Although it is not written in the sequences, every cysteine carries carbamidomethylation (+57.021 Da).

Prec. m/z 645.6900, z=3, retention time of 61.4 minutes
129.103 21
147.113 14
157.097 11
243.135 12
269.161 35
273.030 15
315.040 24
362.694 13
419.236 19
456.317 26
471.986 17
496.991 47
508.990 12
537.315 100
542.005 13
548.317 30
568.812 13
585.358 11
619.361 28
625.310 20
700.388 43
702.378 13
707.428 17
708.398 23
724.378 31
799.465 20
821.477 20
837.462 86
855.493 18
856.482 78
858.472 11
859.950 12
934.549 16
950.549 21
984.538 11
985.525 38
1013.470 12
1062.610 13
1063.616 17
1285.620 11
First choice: VPAGNWVLIEGVDQ(+0.98)PIVK, 0.99
Modified residues: deamidation on Q14
Elemental formula: C90H143N21O26
Theoretical neutral mass: 1934.0513 Da
Mass error: -1.6 ppm
Matched intensity: 41%
Cleavages seen: 10 of 17
Organism: Homo sapiens
Precursor neutral mass: 1934.048 Da
Marked peaks: [(837.462, "b8"), (856.482, "y8"), (700.388, "y6"), (985.525, "y9"), (724.378, "b7"), (456.317, "y4"), (950.549, "b9"), (129.103, "y1-H2O"), (625.310, "b6"), (799.465, "y7"), (147.113, "y1"), (585.358, "y5")]

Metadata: Biological source: Homo sapiens. The digest was prepared with trypsin. Acquired with HCD fragmentation.